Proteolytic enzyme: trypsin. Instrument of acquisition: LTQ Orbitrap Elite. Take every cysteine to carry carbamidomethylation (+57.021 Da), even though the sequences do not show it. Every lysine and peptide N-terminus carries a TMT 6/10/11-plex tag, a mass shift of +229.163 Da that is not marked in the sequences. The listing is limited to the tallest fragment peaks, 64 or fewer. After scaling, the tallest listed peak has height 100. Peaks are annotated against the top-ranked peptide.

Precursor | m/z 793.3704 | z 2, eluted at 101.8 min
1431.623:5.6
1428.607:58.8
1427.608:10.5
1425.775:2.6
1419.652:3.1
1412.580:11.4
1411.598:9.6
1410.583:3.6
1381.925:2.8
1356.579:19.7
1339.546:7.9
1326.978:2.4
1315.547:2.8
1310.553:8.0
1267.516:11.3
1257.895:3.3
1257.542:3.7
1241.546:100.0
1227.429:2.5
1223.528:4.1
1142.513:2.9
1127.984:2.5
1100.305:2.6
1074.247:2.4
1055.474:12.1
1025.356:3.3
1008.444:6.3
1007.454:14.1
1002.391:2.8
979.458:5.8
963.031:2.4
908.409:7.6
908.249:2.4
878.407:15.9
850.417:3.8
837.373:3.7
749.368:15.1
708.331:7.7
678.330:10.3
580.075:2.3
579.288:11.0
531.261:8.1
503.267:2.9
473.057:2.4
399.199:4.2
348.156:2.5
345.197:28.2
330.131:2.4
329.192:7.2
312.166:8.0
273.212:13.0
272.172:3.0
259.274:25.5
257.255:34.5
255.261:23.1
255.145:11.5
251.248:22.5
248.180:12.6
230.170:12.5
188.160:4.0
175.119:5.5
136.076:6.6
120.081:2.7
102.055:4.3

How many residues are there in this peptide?
Peptide length = 12 residues.

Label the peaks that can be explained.
imm(E)	102.055
imm(F)	120.081
imm(Y)	136.076
y1+	175.119
cleaved tag	230.170
y2-NH3+	255.145
y2+	272.172
y3-NH3+	312.166
y3+	329.192
internal AEE	330.131
b1+	345.197
internal EFA	348.156
y4-NH3+	399.199
a3+	503.267
b3+	531.261
y5+	579.288
b4+	678.330
y6+	708.331
b5+	749.368
y7+	837.373
a6+	850.417
b6+	878.407
y8+	908.409
a7+	979.458
b7+	1007.454
y9+	1055.474
y11-H2O+	1223.528
y11+	1241.546
b9+	1257.542

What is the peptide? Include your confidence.
N[+0.9840]GEFAEEYSGPR
Assignment confidence: 99%